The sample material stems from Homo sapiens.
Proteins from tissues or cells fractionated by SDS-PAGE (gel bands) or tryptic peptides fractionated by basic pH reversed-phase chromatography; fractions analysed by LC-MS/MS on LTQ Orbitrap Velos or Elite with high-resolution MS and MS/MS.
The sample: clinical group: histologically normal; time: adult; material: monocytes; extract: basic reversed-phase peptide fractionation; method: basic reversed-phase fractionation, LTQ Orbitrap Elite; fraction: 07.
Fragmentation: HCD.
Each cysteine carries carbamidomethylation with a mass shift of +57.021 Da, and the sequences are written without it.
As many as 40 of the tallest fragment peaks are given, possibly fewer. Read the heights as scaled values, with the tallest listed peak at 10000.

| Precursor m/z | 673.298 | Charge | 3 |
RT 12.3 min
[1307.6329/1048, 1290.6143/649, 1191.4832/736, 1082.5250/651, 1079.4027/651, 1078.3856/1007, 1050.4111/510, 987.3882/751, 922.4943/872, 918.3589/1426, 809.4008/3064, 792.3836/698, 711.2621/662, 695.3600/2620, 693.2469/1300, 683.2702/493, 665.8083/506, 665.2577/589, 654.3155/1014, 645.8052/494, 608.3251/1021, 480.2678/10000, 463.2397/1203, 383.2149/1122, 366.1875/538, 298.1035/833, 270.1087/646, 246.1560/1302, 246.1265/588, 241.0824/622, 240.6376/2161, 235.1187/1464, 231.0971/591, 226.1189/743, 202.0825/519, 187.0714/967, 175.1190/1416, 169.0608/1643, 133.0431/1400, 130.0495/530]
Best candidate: EGEEEHPQCLNSQPHAR
Chance of being right: 99%
Chemical formula: C81H124N28O31S
Calculated monoisotopic mass: 2016.8708 Da
Share of listed intensity explained: 84%
Observed mass: 2016.872 Da
Residues the ladder does not order: E1-G2, E3-H6, P7-Q8
Fragment ions: 480.27 -> y4; 809.40 -> y7; 695.36 -> y6; 240.64 -> y4++; 169.06 -> b2-H2O; 235.12 -> internal HP; 918.36 -> b8-H2O; 175.12 -> y1; 133.04 -> imm. C(cam); 246.16 -> y2; 693.25 -> b6-H2O; 463.24 -> y4-NH3; 383.21 -> y3; 1307.63 -> y11; 608.33 -> y5; 654.32 -> y11++; 1078.39 -> b9-H2O; 187.07 -> b2; 922.49 -> y8; 298.10 -> b3-H2O; 226.12 -> internal PQ; 1191.48 -> b10-H2O; 711.26 -> b6; 1082.53 -> y9; 366.19 -> y3-NH3; 202.08 -> internal NS; 645.81 -> y11-NH3++